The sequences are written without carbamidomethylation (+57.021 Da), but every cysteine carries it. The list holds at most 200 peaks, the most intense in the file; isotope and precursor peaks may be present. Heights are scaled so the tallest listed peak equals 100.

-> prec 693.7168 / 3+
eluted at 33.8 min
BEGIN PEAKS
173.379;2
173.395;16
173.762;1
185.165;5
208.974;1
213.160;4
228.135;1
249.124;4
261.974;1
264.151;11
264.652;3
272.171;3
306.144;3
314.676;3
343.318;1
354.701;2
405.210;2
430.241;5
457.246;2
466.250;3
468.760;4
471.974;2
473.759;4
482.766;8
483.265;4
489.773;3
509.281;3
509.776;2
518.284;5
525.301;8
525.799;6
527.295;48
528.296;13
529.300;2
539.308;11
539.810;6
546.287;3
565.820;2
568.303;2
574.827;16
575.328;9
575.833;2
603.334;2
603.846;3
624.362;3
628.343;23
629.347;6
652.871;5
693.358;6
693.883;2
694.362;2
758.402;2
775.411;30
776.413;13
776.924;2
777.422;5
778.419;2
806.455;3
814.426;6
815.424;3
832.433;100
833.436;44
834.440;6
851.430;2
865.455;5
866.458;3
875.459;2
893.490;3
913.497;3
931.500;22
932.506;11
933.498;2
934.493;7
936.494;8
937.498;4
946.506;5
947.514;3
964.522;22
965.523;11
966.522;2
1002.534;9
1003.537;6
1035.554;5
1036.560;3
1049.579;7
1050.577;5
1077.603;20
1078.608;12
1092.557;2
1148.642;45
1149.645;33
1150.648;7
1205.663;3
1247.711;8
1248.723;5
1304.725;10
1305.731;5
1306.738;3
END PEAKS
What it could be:
- VLSGIAHGASALAVGFTPSAPR: 99%
Precursor error: +0.6 ppm | Explained intensity: 83% | Cleavages seen: 12 of 21 | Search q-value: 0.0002 | From protein: NADH-quinone oxidoreductase (nqo3, A0A0D8FYQ4) | Organism: Ferrimicrobium acidiphilum | Order not shown by the fragments: V1-L2, S3-A9, S19-A20, P21-R22
Peak labels: 272.171 (y2) | 430.241 (y4) | 527.295 (y5) | 264.151 (y5^2) | 628.343 (y6) | 314.676 (y6^2) | 775.411 (y7) | 832.433 (y8) | 931.500 (y9) | 466.250 (y9^2) | 1002.534 (y10) | 213.160 (b2) | 806.455 (b9) | 893.490 (b10) | 964.522 (b11) | 482.766 (b11^2) | 1077.603 (b12) | 539.308 (b12^2) | 1148.642 (b13) | 574.827 (b13^2) | 1247.711 (b14) | 624.362 (b14^2) | 1304.725 (b15) | 652.871 (b15^2) | 509.281 (y5-18) | 814.426 (y8-18) | 913.497 (y9-18) | 457.246 (y9-18^2) | 946.506 (b11-18) | 473.759 (b11-18^2) | 565.820 (b13-18^2) | 185.165 (a2) | 228.135 (int AVG) | 249.124 (int FT) | 306.144 (int GFT) | 264.652 (y5^2 isotope) | 483.265 (b11^2 isotope) | 528.296 (y5 isotope) | 529.300 (y5 2nd isotope) | 539.810 (b12^2 isotope) | 575.328 (b13^2 isotope) | 575.833 (b13^2 2nd isotope) | 629.347 (y6 isotope) | 776.413 (y7 isotope) | 777.422 (y7 2nd isotope) | 778.419 (y7 3rd isotope) | 815.424 (y8-18 isotope) | 833.436 (y8 isotope) | 834.440 (y8 2nd isotope) | 932.506 (y9 isotope) | 947.514 (b11-18 isotope) | 965.523 (b11 isotope) | 966.522 (b11 2nd isotope) | 1003.537 (y10 isotope) | 1078.608 (b12 isotope) | 1149.645 (b13 isotope) | 1150.648 (b13 2nd isotope) | 1248.723 (b14 isotope) | 1305.731 (b15 isotope) | 1306.738 (b15 2nd isotope)

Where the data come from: In terms of species, the sample is from Ferrimicrobium acidiphilum DSM 19497. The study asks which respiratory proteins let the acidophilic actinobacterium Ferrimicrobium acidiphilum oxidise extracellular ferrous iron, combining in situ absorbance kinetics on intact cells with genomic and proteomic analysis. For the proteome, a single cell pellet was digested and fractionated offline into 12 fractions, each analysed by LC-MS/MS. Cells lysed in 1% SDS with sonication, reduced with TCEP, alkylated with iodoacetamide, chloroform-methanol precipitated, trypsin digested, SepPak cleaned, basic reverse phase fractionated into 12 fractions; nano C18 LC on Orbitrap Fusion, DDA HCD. Sample conditions: run type: fraction series; strain: DSM 19497; material: cells; fraction: basic reverse phase fraction 07. The proteins had been digested by trypsin. How were the spectra acquired? On Orbitrap Fusion, using HCD.